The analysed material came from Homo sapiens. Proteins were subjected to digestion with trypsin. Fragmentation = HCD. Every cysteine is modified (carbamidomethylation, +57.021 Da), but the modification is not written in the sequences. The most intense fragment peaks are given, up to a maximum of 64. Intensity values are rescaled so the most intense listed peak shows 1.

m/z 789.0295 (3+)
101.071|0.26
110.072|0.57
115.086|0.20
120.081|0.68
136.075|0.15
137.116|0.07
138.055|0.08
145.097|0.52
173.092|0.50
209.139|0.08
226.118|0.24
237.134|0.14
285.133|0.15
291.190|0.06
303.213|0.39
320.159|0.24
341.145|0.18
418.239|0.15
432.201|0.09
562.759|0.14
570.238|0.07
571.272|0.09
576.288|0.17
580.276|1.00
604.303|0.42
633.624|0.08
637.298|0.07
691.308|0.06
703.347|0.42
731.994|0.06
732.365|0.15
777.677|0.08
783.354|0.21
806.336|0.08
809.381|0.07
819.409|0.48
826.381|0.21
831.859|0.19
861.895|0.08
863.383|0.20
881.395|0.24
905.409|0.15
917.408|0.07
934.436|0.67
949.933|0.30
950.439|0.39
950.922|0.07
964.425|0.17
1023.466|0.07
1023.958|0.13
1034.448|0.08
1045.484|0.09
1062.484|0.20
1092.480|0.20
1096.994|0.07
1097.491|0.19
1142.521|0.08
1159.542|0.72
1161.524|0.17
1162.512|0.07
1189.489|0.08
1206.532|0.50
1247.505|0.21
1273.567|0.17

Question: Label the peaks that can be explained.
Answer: 101.071 = imm Q; 110.072 = imm H; 120.081 = imm F; 145.097 = a2; 173.092 = b2; 209.139 = int(HV-CO); 226.118 = int(PQ); 237.134 = int(HV); 285.133 = int(FH); 303.213 = y2; 320.159 = b3; 341.145 = int(PQD); 418.239 = y3; 432.201 = b7++; 571.272 = y9-H2O++; 580.276 = y9++; 637.298 = y10++; 703.347 = b6; 732.365 = y5; 783.354 = precursor-NH3+++; 819.409 = y6; 831.859 = y13++; 863.383 = b7; 881.395 = b15++; 917.408 = y7-NH3; 934.436 = y7; 949.933 = y15++; 950.439 = y15++ M+1; 964.425 = b8; 1023.466 = y16++; 1062.484 = y8; 1092.480 = b9; 1096.994 = y17++; 1142.521 = y9-NH3; 1159.542 = y9; 1189.489 = b10-NH3; 1206.532 = b10; 1273.567 = y10

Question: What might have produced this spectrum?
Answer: TAFFHVCTQNPQDSQWDRK
Reliability: 99%
Not ruled out: none found

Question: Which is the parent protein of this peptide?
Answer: Cyclic GMP-AMP synthase (CGAS, Q8N884), residues 440 to 458.

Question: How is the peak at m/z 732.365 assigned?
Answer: It is y5 at m/z 732.365: the last 5 residues (QWDRK), charge 1+.

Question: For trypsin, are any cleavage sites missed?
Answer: 1, located after R18.